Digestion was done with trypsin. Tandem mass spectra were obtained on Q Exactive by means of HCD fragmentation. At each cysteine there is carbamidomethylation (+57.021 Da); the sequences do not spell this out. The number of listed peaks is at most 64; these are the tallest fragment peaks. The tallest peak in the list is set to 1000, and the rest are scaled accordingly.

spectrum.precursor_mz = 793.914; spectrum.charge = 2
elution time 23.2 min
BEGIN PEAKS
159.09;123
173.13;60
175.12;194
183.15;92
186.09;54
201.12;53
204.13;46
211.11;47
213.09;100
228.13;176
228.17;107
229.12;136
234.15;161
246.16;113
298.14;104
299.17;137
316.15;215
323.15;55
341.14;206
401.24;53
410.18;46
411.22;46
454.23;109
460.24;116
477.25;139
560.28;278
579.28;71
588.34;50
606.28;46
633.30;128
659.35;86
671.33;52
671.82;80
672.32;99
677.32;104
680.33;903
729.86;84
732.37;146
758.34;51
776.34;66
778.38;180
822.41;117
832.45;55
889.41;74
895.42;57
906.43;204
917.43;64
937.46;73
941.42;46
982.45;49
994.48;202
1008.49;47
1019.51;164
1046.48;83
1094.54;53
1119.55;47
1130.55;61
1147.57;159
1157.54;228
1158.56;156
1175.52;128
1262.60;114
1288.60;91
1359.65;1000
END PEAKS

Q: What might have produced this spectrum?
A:
1) KVPDQLQTAEGWSK, probability 99%

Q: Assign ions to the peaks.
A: 159.09 is W immonium; 213.09 is internal PD; 228.17 is b(2); 234.15 is y(2); 341.14 is internal PDQ; 454.23 is internal PDQL; 477.25 is y(4); 606.28 is y(5); 671.33 is y(12)-H2O 2+; 671.82 is y(12)-NH3 2+; 672.32 is y(12)-NH3 2+ iso1; 677.32 is y(6); 680.33 is y(12) 2+; 729.86 is y(13) 2+; 778.38 is y(7); 889.41 is y(8)-NH3; 906.43 is y(8); 1019.51 is y(9); 1130.55 is y(10)-NH3; 1147.57 is y(10); 1262.60 is y(11); 1359.65 is y(12)

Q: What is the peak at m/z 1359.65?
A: That's y(12) at m/z 1359.65, in other words the last 12 residues (PDQLQTAEGWSK), charge 1+.

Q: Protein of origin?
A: Photosystem I reaction center subunit XI, chloroplastic (LOC104221829, A0A1U7WAK9, Nicotiana sylvestris), residues 177 to 190; the same sequence is also encoded elsewhere (other genes: 4).

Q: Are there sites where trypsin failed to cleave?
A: 1 skipped, after K1.